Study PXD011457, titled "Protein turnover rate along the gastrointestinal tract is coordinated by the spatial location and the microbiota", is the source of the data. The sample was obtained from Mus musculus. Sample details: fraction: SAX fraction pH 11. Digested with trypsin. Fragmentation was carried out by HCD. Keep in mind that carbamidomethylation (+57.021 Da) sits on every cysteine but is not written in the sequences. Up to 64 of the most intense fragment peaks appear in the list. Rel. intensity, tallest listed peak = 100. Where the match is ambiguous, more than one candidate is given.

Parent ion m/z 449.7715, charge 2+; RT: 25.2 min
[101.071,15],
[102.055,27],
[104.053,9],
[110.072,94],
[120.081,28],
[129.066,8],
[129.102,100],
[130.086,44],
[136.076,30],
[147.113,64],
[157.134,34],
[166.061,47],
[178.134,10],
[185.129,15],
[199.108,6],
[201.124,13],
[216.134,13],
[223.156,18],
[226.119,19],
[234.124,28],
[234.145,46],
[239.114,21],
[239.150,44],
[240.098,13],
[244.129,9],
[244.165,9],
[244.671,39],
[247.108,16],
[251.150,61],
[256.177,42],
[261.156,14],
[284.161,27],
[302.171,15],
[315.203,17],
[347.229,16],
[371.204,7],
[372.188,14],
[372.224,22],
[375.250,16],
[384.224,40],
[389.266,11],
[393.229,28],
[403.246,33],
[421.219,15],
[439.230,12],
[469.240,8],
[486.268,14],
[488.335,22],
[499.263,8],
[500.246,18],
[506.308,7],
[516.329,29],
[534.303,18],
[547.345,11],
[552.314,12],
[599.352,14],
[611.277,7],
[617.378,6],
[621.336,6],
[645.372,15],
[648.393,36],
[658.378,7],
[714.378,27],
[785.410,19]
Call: IHTSLLSK
How sure: very strong
PTMs: none | Intensity explained: 45% | Backbone bonds with an ion: 7 of 7 | Protein match: Phosphatidylinositol glycan anchor biosynthesis, class G (Pigg, D3Z3Y1) | Location: 246-253 | Organism: Mus musculus
What each peak is: 110.072 immonium H | 129.102 y1-H2O | 130.086 y1-NH3 | 147.113 y1 | 216.134 y2-H2O | 223.156 a2 | 234.145 y2 | 251.150 b2 | 284.161 int TSL-H2O | 302.171 int TSL | 347.229 y3 | 384.224 y7-H2O 2+ | 393.229 y7 2+ | 421.219 b4-H2O | 439.230 b4 | 534.303 b5-H2O | 547.345 y5 | 552.314 b5 | 648.393 y6